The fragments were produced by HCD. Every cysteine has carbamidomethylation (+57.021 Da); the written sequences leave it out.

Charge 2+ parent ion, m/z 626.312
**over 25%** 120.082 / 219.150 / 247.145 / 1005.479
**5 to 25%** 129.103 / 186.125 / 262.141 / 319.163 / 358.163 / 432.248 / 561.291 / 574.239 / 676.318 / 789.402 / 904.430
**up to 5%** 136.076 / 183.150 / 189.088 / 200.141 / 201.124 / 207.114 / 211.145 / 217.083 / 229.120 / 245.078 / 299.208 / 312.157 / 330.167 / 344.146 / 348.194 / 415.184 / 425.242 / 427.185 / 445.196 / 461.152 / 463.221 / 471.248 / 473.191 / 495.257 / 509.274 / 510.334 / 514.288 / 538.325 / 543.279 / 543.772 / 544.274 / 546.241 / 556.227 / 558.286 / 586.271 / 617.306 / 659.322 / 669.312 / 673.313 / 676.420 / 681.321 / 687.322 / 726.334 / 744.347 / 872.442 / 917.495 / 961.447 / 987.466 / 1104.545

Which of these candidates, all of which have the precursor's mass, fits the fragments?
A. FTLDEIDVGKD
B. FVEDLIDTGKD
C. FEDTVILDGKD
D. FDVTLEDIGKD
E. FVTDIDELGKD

E.

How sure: very strong, 99%
Peak labels:
- 262.141: y2+
- 319.163: y3+
- 432.248: y4+
- 561.291: y5+
- 676.318: y6+
- 789.402: y7+
- 904.430: y8+
- 1005.479: y9+
- 1104.545: y10+
- 247.145: b2+
- 348.194: b3+
- 463.221: b4+
- 543.279: y5-H2O+
- 987.466: y9-H2O+
- 543.772: y10-H2O++
- 219.150: a2+
- 617.306: precursor-H2O++
- 186.125: int. GK
- 189.088: int. TD-CO
- 201.124: int. VT
- 217.083: int. TD
- 229.120: int. DI
- 245.078: int. DE
- 299.208: int. LGK
- 312.157: int. TDI-H2O
- 330.167: int. TDI
- 344.146: int. DID
- 358.163: int. IDE
- 415.184: int. DELG
- 445.196: int. TDID
- 471.248: int. IDEL
- 473.191: int. DIDE
- 120.082: imm F
- 544.274: y10-H2O++ 13C